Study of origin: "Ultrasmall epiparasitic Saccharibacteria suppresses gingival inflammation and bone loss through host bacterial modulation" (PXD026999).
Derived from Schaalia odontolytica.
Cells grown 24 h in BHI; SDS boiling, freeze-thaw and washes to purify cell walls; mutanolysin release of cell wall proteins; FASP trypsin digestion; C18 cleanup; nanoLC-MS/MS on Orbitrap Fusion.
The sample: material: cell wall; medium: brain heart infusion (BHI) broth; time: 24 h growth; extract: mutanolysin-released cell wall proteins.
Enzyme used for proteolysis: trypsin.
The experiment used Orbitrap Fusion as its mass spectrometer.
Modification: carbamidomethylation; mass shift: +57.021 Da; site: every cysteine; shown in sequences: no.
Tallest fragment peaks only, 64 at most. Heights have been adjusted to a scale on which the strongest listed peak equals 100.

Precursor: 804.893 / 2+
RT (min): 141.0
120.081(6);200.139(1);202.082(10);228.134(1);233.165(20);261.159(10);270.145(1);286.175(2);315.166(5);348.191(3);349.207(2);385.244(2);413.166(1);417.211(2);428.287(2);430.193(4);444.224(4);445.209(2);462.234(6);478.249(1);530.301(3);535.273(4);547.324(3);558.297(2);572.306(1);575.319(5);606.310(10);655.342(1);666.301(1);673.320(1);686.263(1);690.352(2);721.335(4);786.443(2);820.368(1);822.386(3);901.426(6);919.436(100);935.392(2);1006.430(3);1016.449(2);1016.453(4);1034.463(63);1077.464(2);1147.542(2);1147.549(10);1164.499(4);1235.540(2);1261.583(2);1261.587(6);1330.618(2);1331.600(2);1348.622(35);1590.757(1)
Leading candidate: FISNIDPTDAGETTK
Chance of being right: 0.99
PTMs: none; Calculated monoisotopic mass: 1607.7679 Da; Explained intensity: 89%; Protein match: Glucose-6-phosphate isomerase (pgi, A0A857A934); Location: 182-196; Taxon: Schaalia odontolytica; Neutral mass: 1607.771 Da
Peaks accounted for:
120.081: F immonium
200.139: int(NI-28)
202.082: int(SN)
228.134: int(NI)
233.165: a2
261.159: b2
315.166: int(ISN)
348.191: b3
349.207: y3
430.193: int(SNID)
444.224: b4-18
445.209: b4-17
462.234: b4
478.249: y4
535.273: y5
547.324: a5
558.297: b5-17
575.319: b5
606.310: y6
666.301: y13-17(2+)
673.320: b6-17
690.352: b6
721.335: y7
822.386: y8
901.426: y9-18
919.436: y9
1016.453: y10-18
1034.463: y10
1147.549: y11
1261.587: y12
1330.618: y13-18
1331.600: y13-17
1348.622: y13